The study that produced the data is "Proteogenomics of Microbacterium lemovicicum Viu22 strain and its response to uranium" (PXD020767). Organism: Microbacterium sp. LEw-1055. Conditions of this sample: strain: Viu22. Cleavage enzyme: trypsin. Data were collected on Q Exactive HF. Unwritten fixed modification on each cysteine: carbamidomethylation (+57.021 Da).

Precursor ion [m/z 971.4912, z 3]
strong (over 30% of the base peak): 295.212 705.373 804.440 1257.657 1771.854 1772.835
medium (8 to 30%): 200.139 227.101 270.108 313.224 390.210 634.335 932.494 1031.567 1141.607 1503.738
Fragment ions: 200.139 = b2; 227.101 = PE internal; 270.108 = PGD internal; 295.212 = b3-H2O; 313.224 = b3; 390.210 = y3; 634.335 = y5; 705.373 = y6; 804.440 = y7; 932.494 = y8; 1031.567 = y9; 1141.607 = b10; 1257.657 = y11; 1771.854 = y17
Candidate: KAIIDQYATHPGDTGSPEVQVAMLSQR
Confidence: fairly confident, 90%
Other possibilities: nothing close
Formula: C125H202N36O42S
Monoisotopic mass: 2911.4498 Da
Bond coverage: 10 of 26
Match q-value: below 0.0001
Observed mass: 2911.452 Da
Residues whose order the peaks leave open: K1-A2, I4-H10, P11-S16, P17-E18, M23-L24, S25-R27